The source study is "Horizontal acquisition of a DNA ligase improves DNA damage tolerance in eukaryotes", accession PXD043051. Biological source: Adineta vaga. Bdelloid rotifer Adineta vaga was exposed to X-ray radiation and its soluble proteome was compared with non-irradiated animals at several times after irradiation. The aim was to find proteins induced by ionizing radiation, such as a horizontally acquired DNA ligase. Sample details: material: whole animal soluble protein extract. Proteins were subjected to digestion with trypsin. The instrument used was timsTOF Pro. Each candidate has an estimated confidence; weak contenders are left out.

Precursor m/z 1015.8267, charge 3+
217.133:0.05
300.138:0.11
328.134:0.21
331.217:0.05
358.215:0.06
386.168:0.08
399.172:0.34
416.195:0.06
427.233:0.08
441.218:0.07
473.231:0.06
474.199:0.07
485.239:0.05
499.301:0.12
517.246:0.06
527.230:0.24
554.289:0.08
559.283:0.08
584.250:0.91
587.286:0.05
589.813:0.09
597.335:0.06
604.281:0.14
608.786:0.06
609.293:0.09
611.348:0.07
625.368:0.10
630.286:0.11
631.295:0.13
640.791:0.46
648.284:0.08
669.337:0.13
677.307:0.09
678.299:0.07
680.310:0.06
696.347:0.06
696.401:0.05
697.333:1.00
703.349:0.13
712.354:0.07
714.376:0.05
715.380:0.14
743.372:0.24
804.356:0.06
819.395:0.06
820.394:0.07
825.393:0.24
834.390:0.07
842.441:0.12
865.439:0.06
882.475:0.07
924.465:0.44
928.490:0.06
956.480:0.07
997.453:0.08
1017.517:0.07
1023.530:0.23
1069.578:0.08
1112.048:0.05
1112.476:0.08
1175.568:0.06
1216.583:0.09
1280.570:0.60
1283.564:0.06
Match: C[+39.9949]ALAQGVQIVGVNDPFIPADYMVYM[+15.9949]FK [0.70]
Measured neutral mass: 3044.458 Da
Assigned peaks:
217.133:0.05 <unknown>
300.138:0.11 <a3>
328.134:0.21 <b3>
331.217:0.05 <unknown>
358.215:0.06 <PFI internal>
386.168:0.08 <GVND internal>
399.172:0.34 <b4>
416.195:0.06 <unknown>
427.233:0.08 <unknown>
441.218:0.07 <y3>
473.231:0.06 <unknown>
474.199:0.07 <NDPF internal>
485.239:0.05 <unknown>
499.301:0.12 <unknown>
517.246:0.06 <unknown>
527.230:0.24 <b5>
554.289:0.08 <unknown>
559.283:0.08 <unknown>
584.250:0.91 <b6>
587.286:0.05 <unknown>
589.813:0.09 <unknown>
597.335:0.06 <unknown>
604.281:0.14 <y4>
608.786:0.06 <y10-64^2+>
609.293:0.09 <y10-64^2+ iso1>
611.348:0.07 <unknown>
625.368:0.10 <unknown>
630.286:0.11 <unknown>
631.295:0.13 <unknown>
640.791:0.46 <y10^2+>
648.284:0.08 <unknown>
669.337:0.13 <unknown>
677.307:0.09 <unknown>
678.299:0.07 <unknown>
680.310:0.06 <unknown>
696.347:0.06 <unknown>
696.401:0.05 <unknown>
697.333:1.00 <y11^2+>
703.349:0.13 <y5>
712.354:0.07 <unknown>
714.376:0.05 <unknown>
715.380:0.14 <unknown>
743.372:0.24 <unknown>
804.356:0.06 <unknown>
819.395:0.06 <y13^2+>
820.394:0.07 <unknown>
825.393:0.24 <unknown>
834.390:0.07 <y6>
842.441:0.12 <unknown>
865.439:0.06 <unknown>
882.475:0.07 <unknown>
924.465:0.44 <b9>
928.490:0.06 <unknown>
956.480:0.07 <unknown>
997.453:0.08 <y7>
1017.517:0.07 <unknown>
1023.530:0.23 <b10>
1069.578:0.08 <unknown>
1112.048:0.05 <unknown>
1112.476:0.08 <y8>
1175.568:0.06 <unknown>
1216.583:0.09 <unknown>
1280.570:0.60 <y10>
1283.564:0.06 <unknown>